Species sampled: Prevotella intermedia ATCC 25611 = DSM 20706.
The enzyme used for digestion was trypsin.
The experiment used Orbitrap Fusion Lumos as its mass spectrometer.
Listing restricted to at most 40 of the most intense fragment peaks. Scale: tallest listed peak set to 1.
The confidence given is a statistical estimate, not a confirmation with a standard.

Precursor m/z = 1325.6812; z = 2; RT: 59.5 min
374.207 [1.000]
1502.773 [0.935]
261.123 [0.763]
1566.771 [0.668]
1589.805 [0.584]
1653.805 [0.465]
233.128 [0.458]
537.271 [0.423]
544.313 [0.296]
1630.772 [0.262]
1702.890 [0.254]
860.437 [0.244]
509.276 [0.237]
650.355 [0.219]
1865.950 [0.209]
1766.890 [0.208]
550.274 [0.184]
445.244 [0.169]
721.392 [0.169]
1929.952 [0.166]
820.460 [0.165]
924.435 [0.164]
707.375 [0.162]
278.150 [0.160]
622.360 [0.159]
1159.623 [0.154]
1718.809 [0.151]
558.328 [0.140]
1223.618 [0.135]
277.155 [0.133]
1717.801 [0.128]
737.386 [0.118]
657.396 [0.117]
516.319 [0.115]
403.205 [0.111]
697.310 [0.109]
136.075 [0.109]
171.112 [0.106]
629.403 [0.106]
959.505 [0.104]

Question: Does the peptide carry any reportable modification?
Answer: Yes. What should be reported: oxidation on M11 and oxidation on M18.

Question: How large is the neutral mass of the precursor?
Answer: Neutral mass: 2649.348 Da; formula: (m/z − 1.00728) × 2.

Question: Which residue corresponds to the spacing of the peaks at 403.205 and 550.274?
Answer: For a gap of 147.069, the match is phenylalanine (F), with residue mass 147.068.

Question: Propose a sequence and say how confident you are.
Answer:
#1 VALPYLYLSPM[+15.9949]YSLVNLM[+15.9949]FNNR (confidence 90%)

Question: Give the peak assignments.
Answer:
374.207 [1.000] unassigned
1502.773 [0.935] unassigned
261.123 [0.763] unassigned
1566.771 [0.668] y13-CH4SO
1589.805 [0.584] unassigned
1653.805 [0.465] y14-CH4SO
233.128 [0.458] unassigned
537.271 [0.423] unassigned
544.313 [0.296] b5
1630.772 [0.262] y13
1702.890 [0.254] unassigned
860.437 [0.244] y7-CH4SO
509.276 [0.237] unassigned
650.355 [0.219] unassigned
1865.950 [0.209] unassigned
1766.890 [0.208] y15-CH4SO
550.274 [0.184] y4
445.244 [0.169] unassigned
721.392 [0.169] unassigned
1929.952 [0.166] y16-CH4SO
820.460 [0.165] b7
924.435 [0.164] y7
707.375 [0.162] unassigned
278.150 [0.160] unassigned
622.360 [0.159] unassigned
1159.623 [0.154] y10-CH4SO
1718.809 [0.151] y14 isotope
558.328 [0.140] unassigned
1223.618 [0.135] y10
277.155 [0.133] unassigned
1717.801 [0.128] y14
737.386 [0.118] unassigned
657.396 [0.117] b6
516.319 [0.115] a5
403.205 [0.111] y3
697.310 [0.109] y5
136.075 [0.109] imm(Y)
171.112 [0.106] b2
629.403 [0.106] a6
959.505 [0.104] y8-CH4SO

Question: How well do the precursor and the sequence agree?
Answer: That is an error of +5.4 ppm, since the calculated m/z is 1325.6740.

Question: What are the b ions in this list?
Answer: b2, b5, b6 and b7.

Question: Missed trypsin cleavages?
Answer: No.